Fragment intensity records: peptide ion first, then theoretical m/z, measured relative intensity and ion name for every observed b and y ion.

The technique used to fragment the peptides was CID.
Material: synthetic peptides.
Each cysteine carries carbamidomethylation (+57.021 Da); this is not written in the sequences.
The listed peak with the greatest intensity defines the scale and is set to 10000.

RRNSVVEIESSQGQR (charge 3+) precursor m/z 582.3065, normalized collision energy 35
421.236 ... 10000 b7++
542.299 ... 7134 b9++
662.322 ... 6167 y6
791.364 ... 4858 y7
785.900 ... 3633 b14++
904.448 ... 3540 y8
693.360 ... 2189 b12++
575.290 ... 2050 y5
477.778 ... 1732 b8++
794.906 ... 1613 y14++
360.199 ... 1547 y3
488.258 ... 1099 y4
629.331 ... 1036 b11++
257.646 ... 1024 b4++
721.871 ... 879 b13++
1033.491 ... 795 y9
356.714 ... 662 b6++
175.119 ... 648 y1
396.186 ... 525 y7++
307.180 ... 446 b5++
712.421 ... 359 b6
613.353 ... 358 b5
841.464 ... 347 b7
1132.559 ... 322 y10
716.855 ... 293 y13++
427.252 ... 270 b3
214.130 ... 263 b3++
313.210 ... 253 b2
517.249 ... 250 y9++
616.318 ... 234 y11++
288.148 ... 229 y5++
452.728 ... 178 y8++
303.178 ... 150 y2
514.284 ... 147 b4
1231.628 ... 126 y11
954.548 ... 75 b8
1318.660 ... 64 y12
1083.591 ... 40 b9
244.632 ... 36 y4++

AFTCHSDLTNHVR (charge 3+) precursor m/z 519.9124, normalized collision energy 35
670.312 ... 10000 y11++
370.214 ... 2837 y6++
619.788 ... 2202 y10++
819.309 ... 1137 b7
539.773 ... 944 y9++
471.244 ... 762 y8++
626.337 ... 637 y5
743.846 ... 599 y12++
411.246 ... 492 y3
525.289 ... 488 y4
219.113 ... 483 b2
274.187 ... 398 y2
313.672 ... 324 y5++
692.309 ... 298 b12++
175.119 ... 271 y1
642.775 ... 230 b11++
320.160 ... 215 b3
739.421 ... 166 y6
932.393 ... 164 b8
466.700 ... 161 b8++
263.148 ... 157 y4++
480.191 ... 134 b4
941.480 ... 131 y8
617.250 ... 121 b5
352.645 ... 78 b6++
574.245 ... 77 b10++
1033.441 ... 65 b9
1147.484 ... 61 b10
206.127 ... 60 y3++
854.448 ... 59 y7
427.728 ... 48 y7++
704.282 ... 44 b6
1078.539 ... 35 y9
309.129 ... 10 b5++
1238.569 ... 3 y10

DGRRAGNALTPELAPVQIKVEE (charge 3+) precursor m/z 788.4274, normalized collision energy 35
930.508 ... 10000 b18++
873.966 ... 8661 b17++
711.876 ... 6486 b14++
994.555 ... 4719 b19++
809.937 ... 2114 b16++
676.357 ... 1878 b13++
676.377 ... 1878 y12++
619.815 ... 1742 b12++
506.768 ... 1260 b10++
506.787 ... 1260 y9++
941.530 ... 1035 y8
504.266 ... 832 y4
940.012 ... 750 y18++
1044.090 ... 691 b20++
745.409 ... 466 y6
617.350 ... 461 y5
760.402 ... 432 b15++
1012.528 ... 414 b10
1012.567 ... 414 y9
1351.708 ... 341 b13
1351.747 ... 341 y12
456.244 ... 256 b9++
875.983 ... 235 y16++
1125.651 ... 210 y10
727.359 ... 185 b7
399.702 ... 141 b8++
376.171 ... 135 y3
818.961 ... 135 y15++
1108.611 ... 93 b21++
563.329 ... 85 y10++
471.269 ... 81 y8++
1018.063 ... 80 y19++
364.183 ... 69 b7++
911.481 ... 69 b9
1452.794 ... 64 y13
277.103 ... 61 y2
844.477 ... 61 y7
1109.581 ... 60 b11
373.208 ... 51 y6++
1238.624 ... 51 b12
798.397 ... 41 b8
613.316 ... 40 b6
1254.694 ... 37 y11
243.133 ... 33 b4++
329.157 ... 30 b3
904.494 ... 30 y17++
555.294 ... 27 b11++
726.901 ... 25 y13++
1124.624 ... 20 y21++
1636.916 ... 15 y15
1096.113 ... 12 y20++
1565.879 ... 12 y14
556.295 ... 12 b5
309.179 ... 9 y5++
1519.798 ... 4 b15
1879.017 ... 4 y18

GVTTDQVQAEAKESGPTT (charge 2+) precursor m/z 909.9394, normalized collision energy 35
790.394 ... 10000 y8
1118.532 ... 8760 y11
990.474 ... 8379 y10
719.357 ... 8062 y7
850.410 ... 7358 b17++
1100.522 ... 6753 b11
1444.691 ... 5522 b14
919.437 ... 4900 y9
1501.713 ... 4709 b15
900.442 ... 4255 b9
1357.659 ... 4143 b13
701.346 ... 3933 b7
831.894 ... 3848 y16++
1029.485 ... 3726 b10
829.405 ... 3098 b8
1217.601 ... 3086 y12
799.886 ... 2042 b16++
1228.617 ... 1901 b12
1345.659 ... 1864 y13
318.166 ... 1760 y3
781.371 ... 1648 y15++
375.187 ... 1454 y4
591.262 ... 1322 y6
1460.686 ... 964 y14
602.278 ... 930 b6
673.333 ... 897 y13++
462.219 ... 784 y5
474.219 ... 659 b5
730.847 ... 306 y14++
1561.734 ... 271 y15
751.360 ... 162 b15++
881.429 ... 143 y17++
609.304 ... 140 y12++
359.193 ... 115 b4
460.222 ... 62 y9++
679.333 ... 29 b13++
1598.766 ... 24 b16
258.145 ... 20 b3
1662.782 ... 13 y16

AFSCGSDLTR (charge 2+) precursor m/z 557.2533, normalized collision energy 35
448.201 ... 10000 y8++
648.331 ... 9331 y6
895.394 ... 9082 y8
808.362 ... 4341 y7
521.735 ... 2488 y9++
219.113 ... 1985 b2
591.310 ... 1659 y5
504.278 ... 1656 y4
306.145 ... 1377 b3
389.251 ... 1182 y3
466.175 ... 932 b4
276.167 ... 884 y2
404.685 ... 764 y7++
523.197 ... 604 b5
725.256 ... 478 b7
838.340 ... 401 b8
939.388 ... 332 b9
175.119 ... 324 y1
610.229 ... 282 b6
296.158 ... 59 y5++
1042.462 ... 19 y9

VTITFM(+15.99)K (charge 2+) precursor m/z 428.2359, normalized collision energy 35
655.348 ... 10000 y5
542.264 ... 3110 y4
201.123 ... 2725 b2
756.396 ... 1364 y6
441.217 ... 822 y3
328.178 ... 760 y5++
415.255 ... 349 b4
378.702 ... 262 y6++
709.359 ... 138 b6
294.148 ... 114 y2
147.113 ... 91 y1
314.207 ... 89 b3
562.324 ... 38 b5

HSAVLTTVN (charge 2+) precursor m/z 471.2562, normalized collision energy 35
809.452 ... 10000 b8
405.229 ... 6636 b8++
609.336 ... 1882 b6
508.288 ... 1405 b5
710.383 ... 1179 b7
333.177 ... 1066 y3
434.225 ... 1055 y4
232.129 ... 430 y2
395.204 ... 413 b4
547.309 ... 332 y5
355.695 ... 245 b7++
133.061 ... 184 y1
296.135 ... 51 b3
646.377 ... 45 y6
225.098 ... 21 b2
305.171 ... 14 b6++
198.106 ... 5 b4++

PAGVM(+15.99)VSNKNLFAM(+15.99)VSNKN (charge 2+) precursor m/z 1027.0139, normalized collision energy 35
960.987 ... 10000 b18++
1274.656 ... 7710 b12
1127.588 ... 6001 b11
1345.693 ... 5933 b13
978.487 ... 5898 y18++
942.969 ... 5415 y17++
926.440 ... 5259 y8
1591.797 ... 4839 b15
779.372 ... 4819 y7
1482.737 ... 4541 y13
708.334 ... 4312 y6
1281.662 ... 4019 y11
1153.567 ... 3850 y10
900.461 ... 3604 b9
462.231 ... 3335 y4
896.940 ... 3201 b17++
772.366 ... 2861 b8
571.291 ... 2837 b6
561.299 ... 2484 y5
864.924 ... 2427 y15++
1581.805 ... 2395 y14
1395.705 ... 2385 y12
1492.729 ... 2169 b14
1728.841 ... 2020 y15
472.222 ... 1614 b5
1039.524 ... 1167 y9
796.402 ... 1120 b15++
658.323 ... 1112 b7
1792.872 ... 975 b17
375.199 ... 959 y3
673.350 ... 867 b13++
698.356 ... 867 y12++
1678.829 ... 745 b16
746.868 ... 569 b14++
1014.504 ... 517 b10
914.458 ... 495 y16++
791.406 ... 440 y14++
564.298 ... 384 b11++
325.187 ... 361 b4
520.266 ... 345 y9++
641.335 ... 196 y11++
637.832 ... 156 b12++

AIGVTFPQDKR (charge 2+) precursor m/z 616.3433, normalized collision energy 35
524.283 ... 10000 y9++
891.468 ... 9570 y7
643.352 ... 8027 y5
303.214 ... 5674 y2
790.421 ... 4607 y6
929.473 ... 3479 b9
589.334 ... 2524 b6
1047.558 ... 2225 y9
446.238 ... 1465 y7++
341.218 ... 1180 b4
242.150 ... 1135 b3
495.772 ... 1053 y8++
580.825 ... 895 y10++
442.266 ... 651 b5
395.714 ... 366 y6++
185.128 ... 345 b2
418.241 ... 291 y3
175.119 ... 285 y1
322.180 ... 278 y5++
546.299 ... 275 y4
990.537 ... 231 y8
1057.568 ... 143 b10
529.287 ... 71 b10++
814.446 ... 68 b8
686.387 ... 42 b7

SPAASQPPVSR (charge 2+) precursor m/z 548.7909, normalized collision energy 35
555.325 ... 10000 y5
770.416 ... 4331 y7
542.257 ... 2659 b6
683.383 ... 2078 y6
327.166 ... 1981 b4
841.453 ... 1669 y8
256.129 ... 1306 b3
414.198 ... 1155 b5
912.490 ... 894 y9
505.275 ... 815 y10++
458.272 ... 569 y4
185.092 ... 427 b2
262.151 ... 395 y2
456.749 ... 383 y9++
835.431 ... 335 b9
175.119 ... 288 y1
922.463 ... 282 b10
639.310 ... 206 b7
342.195 ... 126 y6++
361.219 ... 105 y3
736.362 ... 53 b8
278.166 ... 51 y5++
421.230 ... 19 y8++

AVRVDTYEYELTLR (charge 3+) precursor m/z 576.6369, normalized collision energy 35
389.251 ... 10000 y3
502.335 ... 9731 y4
549.267 ... 7900 b9++
670.330 ... 6821 b11++
613.788 ... 6401 b10++
631.377 ... 6372 y5
794.441 ... 6118 y6
467.735 ... 5918 b8++
397.724 ... 5464 y6++
934.463 ... 4568 b8
288.203 ... 2769 y2
805.420 ... 2303 b7
720.854 ... 1959 b12++
923.483 ... 1422 y7
403.214 ... 1121 b7++
777.396 ... 1085 b13++
462.245 ... 1063 y7++
541.309 ... 952 b5
642.357 ... 934 b6
543.777 ... 701 y8++
1097.526 ... 565 b9
1226.569 ... 521 b10
175.119 ... 476 y1
316.192 ... 451 y5++
779.399 ... 332 y12++
327.214 ... 296 b3
594.301 ... 152 y9++
701.348 ... 116 y11++
426.282 ... 101 b4
251.671 ... 87 y4++
321.682 ... 82 b6++
271.158 ... 70 b5++
1086.547 ... 40 y8
1339.653 ... 30 b11
171.113 ... 24 b2
195.129 ... 18 y3++
1440.701 ... 9 b12
164.111 ... 5 b3++

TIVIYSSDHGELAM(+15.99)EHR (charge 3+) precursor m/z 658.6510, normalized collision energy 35
880.407 ... 10000 y15++
830.873 ... 3967 y14++
774.331 ... 3740 y13++
831.888 ... 1337 b15++
692.799 ... 1176 y12++
605.767 ... 1020 y10++
314.207 ... 615 b3
215.139 ... 558 b2
693.849 ... 410 b13++
588.256 ... 407 y4
548.254 ... 222 y9++
427.292 ... 217 b4
590.355 ... 122 b5
772.377 ... 121 y6
900.417 ... 120 b16++
601.788 ... 102 b11++
312.178 ... 89 y2
451.213 ... 89 y7++
958.441 ... 85 y8
1095.500 ... 84 y9
386.692 ... 77 y6++
441.220 ... 76 y3
537.267 ... 67 b10++
1202.569 ... 67 b11
767.366 ... 56 b14++
508.756 ... 35 b9++
677.387 ... 32 b6
294.632 ... 29 y4++
879.446 ... 26 b8
330.150 ... 23 y5++
1315.653 ... 23 b12
936.949 ... 21 y16++
764.419 ... 14 b7
1210.527 ... 14 y10
221.114 ... 13 y3++
1073.526 ... 11 b10
1662.768 ... 10 b15
1016.505 ... 6 b9
479.724 ... 6 y8++

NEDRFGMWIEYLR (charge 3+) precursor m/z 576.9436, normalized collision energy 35
743.369 ... 10000 y11++
693.393 ... 7729 y5
451.266 ... 6123 y3
518.719 ... 5625 b8++
440.240 ... 4600 y6++
850.351 ... 4045 b7
639.782 ... 3289 b10++
1036.431 ... 3135 b8
580.309 ... 2925 y4
347.200 ... 2242 y5++
879.472 ... 1853 y6
721.314 ... 1136 b11++
244.093 ... 858 b2
719.311 ... 850 b6
807.890 ... 778 y12++
685.856 ... 690 y10++
175.119 ... 673 y1
288.203 ... 658 y2
425.679 ... 581 b7++
515.221 ... 493 b4
226.137 ... 462 y3++
777.856 ... 345 b12++
607.805 ... 311 y9++
534.271 ... 244 y8++
1149.515 ... 239 b9
662.289 ... 222 b5
360.159 ... 208 b6++
290.658 ... 200 y4++
359.120 ... 134 b3
1010.513 ... 122 y7
331.648 ... 101 b5++
1067.534 ... 99 y8
258.114 ... 42 b4++
1278.557 ... 12 b10
1441.620 ... 7 b11
1214.603 ... 3 y9